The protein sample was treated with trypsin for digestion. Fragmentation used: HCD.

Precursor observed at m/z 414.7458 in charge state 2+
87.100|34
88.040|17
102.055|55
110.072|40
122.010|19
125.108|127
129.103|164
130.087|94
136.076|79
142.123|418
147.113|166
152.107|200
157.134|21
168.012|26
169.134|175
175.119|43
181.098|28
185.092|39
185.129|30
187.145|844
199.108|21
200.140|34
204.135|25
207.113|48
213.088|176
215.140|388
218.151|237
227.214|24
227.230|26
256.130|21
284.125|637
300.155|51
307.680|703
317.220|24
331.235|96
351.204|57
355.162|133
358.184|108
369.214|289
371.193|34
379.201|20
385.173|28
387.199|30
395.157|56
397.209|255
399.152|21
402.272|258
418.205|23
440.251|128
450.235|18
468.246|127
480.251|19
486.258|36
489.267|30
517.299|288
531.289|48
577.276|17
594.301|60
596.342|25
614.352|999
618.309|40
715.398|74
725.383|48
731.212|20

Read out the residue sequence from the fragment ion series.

The neutral mass of the precursor (m/z 414.7458, 2+) is 827.477 Da.

y fragments, read from the C-terminus, starting with one water and one proton (19.018):
y1 147.113: +128.095 = K
y2 218.151: +71.038 = A
y3 331.235: +113.084 = L/I
y4 402.272: +71.037 = A
y5 517.299: +115.027 = D
y6 614.352: +97.053 = P
y7 715.398: +101.046 = T
Gap between the last y ion and the whole peptide (MH+): 113.09 = L/I

The matching peptide is LTPDAIAK; 827.475 Da is its calculated mass. Note that the steps do not separate L from I.

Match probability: 99%
Labelled peaks: 147.113 = y1 | 218.151 = y2 | 331.235 = y3 | 402.272 = y4 | 517.299 = y5 | 614.352 = y6 | 307.680 = y6^2 | 715.398 = y7 | 215.140 = b2 | 129.103 = y1-H2O | 130.087 = y1-NH3 | 200.140 = y2-H2O | 596.342 = y6-H2O | 480.251 = b5-H2O | 187.145 = a2 | 157.134 = internal-AI-CO | 181.098 = internal-TP-H2O | 185.092 = internal-PD-CO | 185.129 = internal-AI | 199.108 = internal-TP | 213.088 = internal-PD | 284.125 = internal-PDA | 300.155 = internal-DAI | 371.193 = internal-DAIA | 385.173 = internal-TPDA | 397.209 = internal-PDAI | 468.246 = internal-PDAIA | 88.040 = imm. D